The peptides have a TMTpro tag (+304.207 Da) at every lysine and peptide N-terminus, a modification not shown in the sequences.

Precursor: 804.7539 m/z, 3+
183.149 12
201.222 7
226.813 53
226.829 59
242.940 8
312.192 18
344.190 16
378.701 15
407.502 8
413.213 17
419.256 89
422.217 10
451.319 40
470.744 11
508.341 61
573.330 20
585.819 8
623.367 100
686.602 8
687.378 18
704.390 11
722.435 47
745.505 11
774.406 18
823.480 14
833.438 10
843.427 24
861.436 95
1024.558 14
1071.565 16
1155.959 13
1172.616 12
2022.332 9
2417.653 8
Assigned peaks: 451.32 [y1 +K] | 508.34 [y2 +G] | 623.37 [y3 +D] | 722.44 [y4 +V] | 823.48 [y5 +T] | 1024.56 [y7 +SN] | 419.26 [b1 +N] | 573.33 [b3 +PG] | 687.38 [b4 +N] | 774.41 [b5 +S] | 861.44 [b6 +S] | 1071.57 [b8 +PI] | 1172.62 [b9 +T] | 843.43 [b6-H2O] | 833.44 [a6] | 312.19 [int(PIT)]
Top hit: NPGNSSPITSESNTVDGK (0.99)
PTMs: only the fixed ones
Elemental formula: C88[13C]14H168N24[15N]4O38
Precursor error: -1.1 ppm
Intensity explained: 68%
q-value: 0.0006

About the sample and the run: Digestion protease: trypsin. Data were collected on Orbitrap Fusion Lumos.